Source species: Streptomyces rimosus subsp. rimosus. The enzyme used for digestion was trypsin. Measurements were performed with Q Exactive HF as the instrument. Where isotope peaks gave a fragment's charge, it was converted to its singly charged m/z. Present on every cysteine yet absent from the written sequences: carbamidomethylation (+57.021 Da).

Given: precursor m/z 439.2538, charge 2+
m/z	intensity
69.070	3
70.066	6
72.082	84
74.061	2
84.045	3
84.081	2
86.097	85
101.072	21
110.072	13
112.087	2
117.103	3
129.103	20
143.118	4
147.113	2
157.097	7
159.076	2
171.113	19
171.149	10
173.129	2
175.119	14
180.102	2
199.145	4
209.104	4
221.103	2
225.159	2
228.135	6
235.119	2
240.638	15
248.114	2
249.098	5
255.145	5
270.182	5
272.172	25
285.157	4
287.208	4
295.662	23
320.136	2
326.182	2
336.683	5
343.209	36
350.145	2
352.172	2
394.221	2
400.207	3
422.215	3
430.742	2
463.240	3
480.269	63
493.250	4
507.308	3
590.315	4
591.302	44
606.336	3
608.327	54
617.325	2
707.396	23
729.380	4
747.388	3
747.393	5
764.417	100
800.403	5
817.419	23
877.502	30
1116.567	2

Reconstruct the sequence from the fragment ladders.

Converting the precursor at m/z 439.2538 (2+) to neutral mass gives 876.493 Da.

y ladder from the C-terminus, baseline water + proton = 19.018:
y1 175.119: +156.101 = R
y2 272.172: +97.053 = P
y3 343.209: +71.037 = A
y4 480.269: +137.060 = H
y5 608.327: +128.058 = Q
y6 707.396: +99.069 = V
y7 764.417: +57.021 = G
Step from the final y ion to the whole peptide (MH+): 113.08 = L/I

b series, N-terminal residue first, counted from a proton (1.007):
b2 171.113: +170.106 = maybe A + V, or G + L/I; order not shown
b3 270.182: +99.069 = V
b(n) 606.336: +336.154 = an unassigned stretch
MH+ less water exceeds the last b ion by 253.15, corresponding to maybe P + R; order not shown

Result: IGVQHAPR, 876.493 Da (calculated). These steps cannot tell L from I.

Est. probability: 0.99
Fragment assignments:
* 764.417 = y7+
* 86.097 = immonium L/I
* 72.082 = immonium V
* 480.269 = y4+
* 608.327 = y5+
* 591.302 = y5-NH3+
* 343.209 = y3+
* 877.502 = p+
* 272.172 = y2+
* 707.396 = y6+
* 101.072 = immonium Q
* 129.103 = int(GV-CO)
* 171.113 = b2+
* 240.638 = y4++
* 175.119 = y1+
* 110.072 = immonium H
* 157.097 = int(GV)
* 70.066 = immonium P
* 228.135 = int(VQ)
* 255.145 = y2-NH3+
* 270.182 = b3+
* 209.104 = int(HA)
* 143.118 = a2+
* 285.157 = int(GVQ)
* 84.045 = immonium Q-NH3
* 747.388 = y7-NH3+
* 606.336 = b6+
* 463.240 = y4-NH3+
* 422.215 = int(GVQH)
* 326.182 = y3-NH3+
* 112.087 = immonium R-NH3
* 430.742 = p-NH3++